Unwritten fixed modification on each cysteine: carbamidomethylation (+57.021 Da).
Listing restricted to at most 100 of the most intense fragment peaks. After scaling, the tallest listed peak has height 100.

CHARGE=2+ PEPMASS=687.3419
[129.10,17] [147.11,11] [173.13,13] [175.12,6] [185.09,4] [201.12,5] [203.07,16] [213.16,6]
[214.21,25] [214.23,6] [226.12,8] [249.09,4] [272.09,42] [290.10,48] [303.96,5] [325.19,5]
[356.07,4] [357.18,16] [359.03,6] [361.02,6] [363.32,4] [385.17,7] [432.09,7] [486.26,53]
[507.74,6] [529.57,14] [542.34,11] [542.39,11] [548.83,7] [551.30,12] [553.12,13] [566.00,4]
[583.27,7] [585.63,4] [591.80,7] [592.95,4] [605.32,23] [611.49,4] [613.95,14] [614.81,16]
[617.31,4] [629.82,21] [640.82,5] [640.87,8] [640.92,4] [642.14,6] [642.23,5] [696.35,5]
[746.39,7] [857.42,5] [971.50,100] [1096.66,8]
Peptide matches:
  SDSLPQVEELEK (90%)
Mods: none | Molecular formula: C58H96N14O24 | Monoisotopic mass: 1372.6722 Da | Intensity explained: 55% | Taxon: Mus musculus | Observed mass: 1372.669 Da | Stretches of unproven order: S1-D2, P5-Q6, V7-E11
What each peak is: y1-H2O (129.10) | y1 (147.11) | SL-CO internal (173.13) | SL internal (201.12) | b2 (203.07) | PQ internal (226.12) | b3-H2O (272.09) | b3 (290.10) | PQV internal (325.19) | QVE internal (357.18) | b4-H2O (385.17) | y8++ (486.26) | PQVEE internal (583.27) | PQVEEL internal (696.35) | y6 (746.39) | y7-NH3 (857.42) | y8 (971.50)

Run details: The sample is from Mus musculus. Recorded for this sample: strain: mHippoE-2; material: hippocampal cell line lysate; extract: RNA pulldown, streptavidin-agarose, biotin elution. For digestion, trypsin was used. The mass spectrometer used for acquisition was Q Exactive HF.